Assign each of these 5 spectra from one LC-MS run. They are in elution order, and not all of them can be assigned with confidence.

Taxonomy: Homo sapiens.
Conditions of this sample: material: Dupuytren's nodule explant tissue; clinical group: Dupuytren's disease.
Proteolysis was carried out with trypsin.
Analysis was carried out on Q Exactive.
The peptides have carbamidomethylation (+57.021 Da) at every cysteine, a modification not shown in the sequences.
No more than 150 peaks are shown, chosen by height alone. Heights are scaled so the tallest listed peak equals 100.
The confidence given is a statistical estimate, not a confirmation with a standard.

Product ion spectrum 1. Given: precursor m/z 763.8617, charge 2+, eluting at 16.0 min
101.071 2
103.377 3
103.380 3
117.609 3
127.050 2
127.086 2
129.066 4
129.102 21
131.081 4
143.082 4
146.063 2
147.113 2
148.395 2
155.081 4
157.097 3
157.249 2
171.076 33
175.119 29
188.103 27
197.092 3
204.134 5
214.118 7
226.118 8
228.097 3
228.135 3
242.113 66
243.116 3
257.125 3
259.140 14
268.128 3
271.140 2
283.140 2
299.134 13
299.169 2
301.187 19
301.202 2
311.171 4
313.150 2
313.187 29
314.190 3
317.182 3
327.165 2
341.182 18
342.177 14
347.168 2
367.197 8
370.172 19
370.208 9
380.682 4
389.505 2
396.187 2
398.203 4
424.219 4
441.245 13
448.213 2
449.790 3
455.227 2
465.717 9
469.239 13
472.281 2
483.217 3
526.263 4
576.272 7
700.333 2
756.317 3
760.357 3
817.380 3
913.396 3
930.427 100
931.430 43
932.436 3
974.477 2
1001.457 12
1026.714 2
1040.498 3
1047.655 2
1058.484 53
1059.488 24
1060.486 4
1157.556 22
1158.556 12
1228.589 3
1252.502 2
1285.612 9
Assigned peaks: 175.119 y1 +R, 347.168 y3 +GD, 448.213 y4 +T, 576.272 y6 +GA, 760.357 y8 +P(+15.99)A, 817.380 y9 +G, 930.427 y10 +P(+15.99), 465.717 y10^2, 1001.457 y11 +A, 1058.484 y12 +G, 1157.556 y13 +V, 1228.589 y14 +A, 1285.612 y15 +G, 129.066 b2 +GA, 242.113 b3 +P(+15.99), 299.134 b4 +G, 370.172 b5 +A, 469.239 b6 +V, 526.263 b7 +G, 913.396 y10-17, 101.071 a2, 214.118 a3, 271.140 a4, 342.177 a5, 441.245 a6, 129.102 int VG-28, 143.082 int P(+15.99)G-28, 157.097 int VG, 171.076 int P(+15.99)G, 228.135 int GAV, 299.169 int AVGA, 313.150 int AP(+15.99)GA, 341.182 int P(+15.99)GAV, 398.203 int P(+15.99)GAVG, 483.217 int P(+15.99)GP(+15.99)AGA, 243.116 b3+i, 931.430 y10+i, 932.436 y10+2i, 1059.488 y12+i, 1060.486 y12+2i, 1158.556 y13+i
Candidate: GAP(+15.99)GAVGAP(+15.99)GP(+15.99)AGATGDR, moderate

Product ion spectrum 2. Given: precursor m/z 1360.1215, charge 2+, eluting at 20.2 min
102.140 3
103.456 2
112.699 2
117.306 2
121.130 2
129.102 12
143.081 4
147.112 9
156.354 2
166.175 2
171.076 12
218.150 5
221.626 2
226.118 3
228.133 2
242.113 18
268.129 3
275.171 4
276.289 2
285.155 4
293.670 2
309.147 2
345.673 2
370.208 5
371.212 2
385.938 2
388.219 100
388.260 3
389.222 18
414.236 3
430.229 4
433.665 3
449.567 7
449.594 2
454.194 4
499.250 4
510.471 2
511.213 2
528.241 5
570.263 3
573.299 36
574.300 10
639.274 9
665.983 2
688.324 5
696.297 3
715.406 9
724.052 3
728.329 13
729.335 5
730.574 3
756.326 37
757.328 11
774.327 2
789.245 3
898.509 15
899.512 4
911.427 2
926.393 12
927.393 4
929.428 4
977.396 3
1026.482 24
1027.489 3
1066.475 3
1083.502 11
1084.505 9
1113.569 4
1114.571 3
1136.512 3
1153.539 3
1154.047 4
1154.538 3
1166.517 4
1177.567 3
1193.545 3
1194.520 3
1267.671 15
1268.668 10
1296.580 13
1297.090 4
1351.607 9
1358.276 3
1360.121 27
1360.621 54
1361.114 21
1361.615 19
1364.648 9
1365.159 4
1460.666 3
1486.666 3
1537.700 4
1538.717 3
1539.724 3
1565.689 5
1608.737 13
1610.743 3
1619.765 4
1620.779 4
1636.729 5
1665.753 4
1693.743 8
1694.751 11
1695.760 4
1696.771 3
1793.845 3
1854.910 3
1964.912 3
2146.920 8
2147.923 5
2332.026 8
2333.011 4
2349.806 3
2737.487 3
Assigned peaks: 147.112 y1 +K, 218.150 y2 +A, 275.171 y3 +G, 388.219 y4 +P(+15.99), 573.299 y6 +GQ, 688.324 y7 +D, 929.428 y10 +P(+15.99)GA, 1026.482 y11 +P, 1083.502 y12 +G, 1793.845 y20, 1153.539 y25^2, 242.113 b3 +GAP(+15.99), 570.263 b6 +GDR, 756.326 b8 +GE, 926.393 b10 +P(+15.99)G, 1565.689 b17, 1636.729 b18 +A, 1693.743 b19 +G, 2146.920 b24, 2332.026 b26 +GQ, 1166.517 b26^2, 129.102 y1-18, 370.208 y4-18, 499.250 y5-17, 911.427 y10-18, 1066.475 y12-17, 728.329 a8, 1537.700 a17, 1608.737 a18, 1665.753 a19, 1351.607 precursor-17^2, 1360.121 precursor^2, 143.081 int P(+15.99)G-28, 171.076 int P(+15.99)G, 226.118 int GPA, 268.129 int P(+15.99)GP, 454.194 int PP(+15.99)GAD, 511.213 int PP(+15.99)GADG, 371.212 y4-18+i, 389.222 y4+i, 574.300 y6+i, 729.335 a8+i, 757.328 b8+i, 927.393 b10+i, 1027.489 y11+i, 1084.505 y12+i, 1154.047 y25^2+i, 1360.621 precursor^2+i, 1361.114 precursor^2+2i, 1361.615 precursor^2+3i, 1694.751 b19+i, 1695.760 b19+2i, 1696.771 b19+3i, 2147.923 b24+i, 2333.011 b26+i
Candidate: GAP(+15.99)GDRGEP(+15.99)GPP(+15.99)GPAGFAGPP(+15.99)GADGQP(+15.99)GAK, moderate

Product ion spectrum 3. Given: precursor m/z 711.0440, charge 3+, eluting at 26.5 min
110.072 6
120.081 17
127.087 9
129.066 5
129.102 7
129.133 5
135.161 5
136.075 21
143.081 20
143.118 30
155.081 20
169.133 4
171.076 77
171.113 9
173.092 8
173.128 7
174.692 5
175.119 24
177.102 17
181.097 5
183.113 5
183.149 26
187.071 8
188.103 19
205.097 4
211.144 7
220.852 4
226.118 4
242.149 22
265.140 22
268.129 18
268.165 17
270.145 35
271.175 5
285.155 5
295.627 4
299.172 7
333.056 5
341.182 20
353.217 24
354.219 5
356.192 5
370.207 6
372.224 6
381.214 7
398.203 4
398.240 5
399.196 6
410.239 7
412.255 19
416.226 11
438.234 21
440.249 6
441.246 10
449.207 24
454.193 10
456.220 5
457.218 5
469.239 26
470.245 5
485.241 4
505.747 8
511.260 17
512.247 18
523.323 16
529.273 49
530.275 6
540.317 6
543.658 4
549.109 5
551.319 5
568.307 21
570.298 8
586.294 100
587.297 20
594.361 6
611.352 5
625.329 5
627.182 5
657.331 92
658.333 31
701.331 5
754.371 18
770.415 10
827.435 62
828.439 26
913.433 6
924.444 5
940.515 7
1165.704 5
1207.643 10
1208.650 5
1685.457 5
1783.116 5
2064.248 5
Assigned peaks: 175.119 y1 +R, 416.226 y4 +P(+15.99)GA, 529.273 y5 +P(+15.99), 265.140 y5^2, 586.294 y6 +G, 657.331 y7 +A, 770.415 y8 +I, 827.435 y9 +G, 940.515 y10 +L, 1207.643 y13 +P(+15.99)GP, 171.113 b2 +GL, 341.182 b4 +P(+15.99)G, 440.249 b5 +V, 568.307 b7 +AG, 399.196 y4-17, 512.247 y5-17, 143.118 a2, 412.255 a5, 540.317 a7, 242.149 int GIA, 268.129 int P(+15.99)GP, 268.165 int GPL, 270.145 int P(+15.99)GV, 285.155 int GVAG, 299.172 int VAGA, 381.214 int P(+15.99)GPL, 398.203 int P(+15.99)GVAG, 438.234 int P(+15.99)GPLG, 469.239 int P(+15.99)GVAGA, 551.319 int P(+15.99)GPLGI, 470.245 int P(+15.99)GVAGA+i, 530.275 y5+i, 587.297 y6+i, 658.333 y7+i, 828.439 y9+i, 1208.650 y13+i
Candidate: GLP(+15.99)GVAGAVGEP(+15.99)GPLGIAGP(+15.99)P(+15.99)GAR, moderate

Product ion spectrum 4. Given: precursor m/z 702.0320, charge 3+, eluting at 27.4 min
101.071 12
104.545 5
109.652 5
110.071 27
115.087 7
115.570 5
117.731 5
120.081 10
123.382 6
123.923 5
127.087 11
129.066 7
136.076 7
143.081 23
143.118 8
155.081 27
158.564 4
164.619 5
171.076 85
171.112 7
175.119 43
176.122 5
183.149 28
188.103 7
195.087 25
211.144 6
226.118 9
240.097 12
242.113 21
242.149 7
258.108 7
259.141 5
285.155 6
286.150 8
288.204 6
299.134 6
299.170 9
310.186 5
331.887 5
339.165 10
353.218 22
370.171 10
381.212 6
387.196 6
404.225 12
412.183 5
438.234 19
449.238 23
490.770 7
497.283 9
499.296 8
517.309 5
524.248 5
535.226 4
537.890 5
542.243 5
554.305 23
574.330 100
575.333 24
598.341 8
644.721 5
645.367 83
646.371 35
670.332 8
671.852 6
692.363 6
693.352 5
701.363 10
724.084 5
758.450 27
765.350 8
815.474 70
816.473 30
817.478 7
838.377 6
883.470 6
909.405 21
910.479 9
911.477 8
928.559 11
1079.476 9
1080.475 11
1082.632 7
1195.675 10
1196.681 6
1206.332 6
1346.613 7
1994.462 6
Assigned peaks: 175.119 y1 +R, 404.225 y4 +TGA, 517.309 y5 +I, 574.330 y6 +G, 645.367 y7 +A, 758.450 y8 +I, 815.474 y9 +G, 928.559 y10 +L, 1082.632 y12 +GP, 1195.675 y13 +P(+15.99), 598.341 y13^2, 242.113 b3 +GSP, 299.134 b4 +G, 370.171 b5 +A, 838.377 b10, 909.405 b11 +A, 1079.476 b13 +P(+15.99)G, 286.150 y3-17, 387.196 y4-17, 499.296 y5-18, 127.087 int PG-28, 129.066 int GA, 143.081 int GP(+15.99)-28, 143.118 int LG-28, 155.081 int PG, 171.076 int GP(+15.99), 171.112 int LG, 183.149 int PL-28, 211.144 int PL, 226.118 int PGA, 242.149 int GIA, 299.170 int GIAG, 339.165 int AP(+15.99)GP, 381.212 int P(+15.99)GPL, 412.183 int QGP(+15.99)P(+15.99), 438.234 int P(+15.99)GPLG, 524.248 int PGAQGP(+15.99), 101.071 imm. Q, 176.122 y1+i, 575.333 y6+i, 646.371 y7+i, 816.473 y9+i, 817.478 y9+2i, 1080.475 b13+i, 1196.681 y13+i
Candidate: GSPGAQGP(+15.99)P(+15.99)GAP(+15.99)GPLGIAGITGAR, very weak; alternatively GSP(+15.99)GAQGPP(+15.99)GAP(+15.99)GPLGIAGITGAR, very weak
The site of the modification is ambiguous.

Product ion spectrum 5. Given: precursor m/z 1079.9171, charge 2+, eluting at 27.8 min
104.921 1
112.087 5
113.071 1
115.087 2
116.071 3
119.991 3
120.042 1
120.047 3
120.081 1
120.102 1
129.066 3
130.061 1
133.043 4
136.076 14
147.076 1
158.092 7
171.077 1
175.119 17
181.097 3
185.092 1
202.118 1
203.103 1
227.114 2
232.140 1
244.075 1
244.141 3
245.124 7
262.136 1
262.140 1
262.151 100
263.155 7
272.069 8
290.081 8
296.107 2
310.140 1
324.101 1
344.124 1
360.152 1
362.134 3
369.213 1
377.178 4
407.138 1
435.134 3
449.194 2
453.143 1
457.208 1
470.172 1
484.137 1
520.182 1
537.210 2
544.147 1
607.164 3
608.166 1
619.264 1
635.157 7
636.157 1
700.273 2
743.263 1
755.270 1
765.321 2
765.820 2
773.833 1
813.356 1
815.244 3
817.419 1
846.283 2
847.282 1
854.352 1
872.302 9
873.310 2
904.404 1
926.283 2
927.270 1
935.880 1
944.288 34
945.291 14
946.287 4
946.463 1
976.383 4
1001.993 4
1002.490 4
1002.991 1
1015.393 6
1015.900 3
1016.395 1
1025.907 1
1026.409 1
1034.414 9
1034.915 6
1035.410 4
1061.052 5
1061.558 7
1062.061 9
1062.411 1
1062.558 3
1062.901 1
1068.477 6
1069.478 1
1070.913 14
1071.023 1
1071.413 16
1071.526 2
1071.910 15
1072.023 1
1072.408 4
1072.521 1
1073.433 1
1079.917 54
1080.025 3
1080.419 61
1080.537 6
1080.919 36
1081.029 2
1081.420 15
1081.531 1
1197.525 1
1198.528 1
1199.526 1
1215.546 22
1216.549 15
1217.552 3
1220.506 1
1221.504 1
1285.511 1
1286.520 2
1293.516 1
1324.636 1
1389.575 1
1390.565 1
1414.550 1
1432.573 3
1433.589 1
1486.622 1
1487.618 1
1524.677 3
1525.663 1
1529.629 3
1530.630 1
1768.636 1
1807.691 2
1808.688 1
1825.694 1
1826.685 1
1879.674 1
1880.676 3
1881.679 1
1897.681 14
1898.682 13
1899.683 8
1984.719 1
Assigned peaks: -
Candidate: unidentified